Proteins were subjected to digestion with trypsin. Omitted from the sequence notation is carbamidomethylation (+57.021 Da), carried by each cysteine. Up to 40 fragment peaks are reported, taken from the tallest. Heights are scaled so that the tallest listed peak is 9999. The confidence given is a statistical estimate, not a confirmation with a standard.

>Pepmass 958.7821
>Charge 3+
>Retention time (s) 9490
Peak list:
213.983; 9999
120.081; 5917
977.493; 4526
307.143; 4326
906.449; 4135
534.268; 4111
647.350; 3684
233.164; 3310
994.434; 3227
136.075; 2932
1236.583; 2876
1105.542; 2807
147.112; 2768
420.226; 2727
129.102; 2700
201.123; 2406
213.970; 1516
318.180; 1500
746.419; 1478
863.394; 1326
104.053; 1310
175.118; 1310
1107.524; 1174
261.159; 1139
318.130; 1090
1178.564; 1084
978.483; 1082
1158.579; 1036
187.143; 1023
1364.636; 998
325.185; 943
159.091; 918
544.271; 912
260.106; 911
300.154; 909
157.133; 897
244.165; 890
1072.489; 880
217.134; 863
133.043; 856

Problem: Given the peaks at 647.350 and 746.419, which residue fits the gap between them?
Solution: Gap 99.069: valine (V), residue mass 99.068.

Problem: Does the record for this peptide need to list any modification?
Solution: Nope.

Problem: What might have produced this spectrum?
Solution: LFGMDEAVMLASSGTGAMQACVLNLCK
Assignment confidence: confident, 99%

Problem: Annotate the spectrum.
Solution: 147.112 [y1] | 307.143 [y2] | 420.226 [y3] | 534.268 [y4] | 647.350 [y5] | 746.419 [y6] | 906.449 [y7] | 977.493 [y8] | 1105.542 [y9] | 1236.583 [y10] | 1364.636 [y12] | 261.159 [b2] | 318.180 [b3] | 863.394 [b8] | 994.434 [b9] | 1107.524 [b10] | 1178.564 [b11] | 129.102 [y1-H2O] | 233.164 [a2] | 260.106 [internal MQ] | 300.154 [internal EAV] | 104.053 [immonium M] | 120.081 [immonium F] | 133.043 [immonium C(cam)]